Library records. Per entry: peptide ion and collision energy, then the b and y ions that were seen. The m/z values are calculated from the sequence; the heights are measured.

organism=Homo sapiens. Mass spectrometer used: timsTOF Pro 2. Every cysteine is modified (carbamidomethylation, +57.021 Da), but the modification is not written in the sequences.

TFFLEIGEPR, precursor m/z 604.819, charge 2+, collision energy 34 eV
249.123 / 36 b2
272.172 / 23 y2
396.192 / 51 b3
458.236 / 32 y4
571.320 / 34 y5
638.318 / 34 b5
700.362 / 86 y6
751.403 / 46 b6
813.446 / 100 y7
960.515 / 44 y8
1107.583 / 18 y9

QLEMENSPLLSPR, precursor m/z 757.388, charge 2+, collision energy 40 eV
272.172 / 47 y2
359.204 / 67 y3
371.193 / 100 b3
472.288 / 18 y4
502.233 / 47 b4
585.372 / 9 y5
682.425 / 81 y6
769.457 / 51 y7
883.500 / 57 y8
929.403 / 33 b8
1012.542 / 72 y9
1143.583 / 53 y10
1272.625 / 63 y11
1339.656 / 50 b12

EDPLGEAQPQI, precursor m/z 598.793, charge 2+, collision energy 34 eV
357.213 / 78 y3
512.235 / 100 b5
556.309 / 55 y5
641.278 / 73 b6
712.315 / 92 b7
840.373 / 57 b8
952.510 / 69 y9
1065.485 / 71 b10

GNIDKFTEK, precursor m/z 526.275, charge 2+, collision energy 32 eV
276.155 / 100 y2
285.156 / 63 b3
377.203 / 46 y3
400.183 / 43 b4
524.271 / 52 y4
652.366 / 77 y5
675.346 / 33 b6
767.393 / 84 y6
776.394 / 44 b7
880.477 / 33 y7
905.436 / 7 b8

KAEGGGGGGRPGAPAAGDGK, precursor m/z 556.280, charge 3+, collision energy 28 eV
329.182 / 65 b3
376.183 / 52 y4
414.210 / 76 b10++
518.257 / 89 y6
526.765 / 90 b13++
557.268 / 82 b7
612.808 / 75 y15++
615.310 / 57 y7
641.318 / 55 y16++
646.329 / 83 b16++
669.829 / 56 y17++
732.353 / 77 b18++
734.350 / 100 y18++
760.864 / 59 b19++
769.869 / 92 y19++
840.421 / 46 y10
1052.523 / 56 b13

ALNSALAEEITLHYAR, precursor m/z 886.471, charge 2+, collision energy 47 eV
246.156 / 100 y2
299.171 / 91 b3
386.203 / 59 b4
409.219 / 47 y3
457.241 / 38 b5
546.278 / 60 y4
570.325 / 7 b6
641.362 / 67 b7
659.362 / 39 y5
760.410 / 23 y6
770.404 / 47 b8
873.494 / 71 y7
899.447 / 39 b9
1002.537 / 90 y8
1131.579 / 51 y9
1202.616 / 94 y10
1226.663 / 34 b12
1315.700 / 73 y11
1386.738 / 25 y12

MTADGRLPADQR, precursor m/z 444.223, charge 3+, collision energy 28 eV
233.095 / 86 b2
293.651 / 46 y5++
303.178 / 100 y2
418.204 / 37 y3
456.754 / 46 y8++
514.268 / 79 y9++
549.786 / 92 y10++
586.294 / 38 y5
600.310 / 100 y11++
699.378 / 29 y6

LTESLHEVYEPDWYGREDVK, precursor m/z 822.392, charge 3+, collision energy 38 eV
246.181 / 74 y2
361.208 / 49 y3
431.214 / 32 b4
526.762 / 50 y8++
536.769 / 72 b9++
544.298 / 25 b5
601.290 / 65 b10++
632.801 / 68 y10++
646.352 / 45 y5
649.817 / 84 b11++
681.357 / 46 b6
697.323 / 72 y11++
703.373 / 36 y6
707.330 / 50 b12++
778.854 / 28 y12++
810.399 / 43 b7
828.389 / 17 y13++
866.437 / 57 y7
892.910 / 81 y14++
909.468 / 55 b8
961.439 / 43 y15++
1017.981 / 49 y16++
1052.516 / 51 y8
1061.497 / 35 y17++
1072.531 / 29 b9
1110.498 / 100 b18++
1126.019 / 30 y18++
1160.032 / 64 b19++
1201.573 / 40 b10
1264.596 / 9 y10
1413.653 / 19 b12

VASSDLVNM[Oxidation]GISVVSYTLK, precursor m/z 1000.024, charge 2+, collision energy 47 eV
672.356 / 42 b7
896.509 / 18 y8
1009.593 / 100 y9
1213.650 / 53 y11
1327.693 / 93 y12
1426.761 / 89 y13

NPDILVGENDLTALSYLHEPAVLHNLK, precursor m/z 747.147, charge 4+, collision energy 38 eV
212.103 / 36 b2
327.130 / 38 b3
440.214 / 33 b4
511.299 / 26 y4
553.298 / 59 b5
579.325 / 42 y10++
624.383 / 33 y5
652.366 / 30 b6
709.388 / 39 b7
717.399 / 33 y12++
723.451 / 49 y6
760.915 / 100 y13++
794.488 / 58 y7
817.457 / 6 y14++
838.430 / 31 b8
852.975 / 47 y15++
891.541 / 61 y8
903.499 / 34 y16++
960.041 / 39 y17++
1017.555 / 45 y18++
1020.584 / 22 y9
1067.500 / 41 b10
1139.097 / 28 y20++
1167.608 / 51 y21++
1180.584 / 21 b11
1217.142 / 43 y22++
1270.727 / 12 y11
1281.632 / 11 b12
1352.669 / 21 b13

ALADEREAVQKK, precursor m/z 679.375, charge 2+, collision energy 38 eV
275.208 / 100 y2
403.266 / 65 y3
573.372 / 63 y5
702.414 / 36 y6
856.416 / 9 b8
955.484 / 49 b9
987.558 / 54 y8
1083.543 / 79 b10
1173.622 / 21 y10
1211.638 / 56 b11

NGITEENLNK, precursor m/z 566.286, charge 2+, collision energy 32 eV
285.156 / 71 b3
374.240 / 82 y3
386.203 / 100 b4
488.283 / 17 y4
515.246 / 64 b5
617.325 / 83 y5
746.368 / 39 y6
758.332 / 91 b7
847.416 / 86 y7
871.416 / 60 b8
960.500 / 73 y8
1017.521 / 23 y9

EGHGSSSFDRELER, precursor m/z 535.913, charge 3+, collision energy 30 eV
324.130 / 51 b3
351.698 / 43 y5++
381.152 / 43 b4
417.246 / 22 y3
530.726 / 47 b10++
546.288 / 63 y4
569.778 / 48 y9++
595.247 / 60 b11++
613.294 / 77 y10++
641.805 / 100 y11++
651.789 / 47 b12++
702.389 / 32 y5
710.334 / 54 y12++
716.310 / 43 b13++
738.845 / 56 y13++
789.316 / 31 b8

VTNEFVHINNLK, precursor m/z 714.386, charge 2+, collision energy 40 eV
201.123 / 29 b2
315.166 / 38 b3
374.240 / 26 y3
444.209 / 36 b4
488.283 / 30 y4
591.277 / 36 b5
601.367 / 6 y5
690.346 / 43 b6
738.426 / 78 y6
827.405 / 39 b7
837.494 / 43 y7
940.489 / 45 b8
984.562 / 100 y8
1113.605 / 21 y9
1168.575 / 29 b10
1227.648 / 11 y10
1281.659 / 33 b11
1328.696 / 5 y11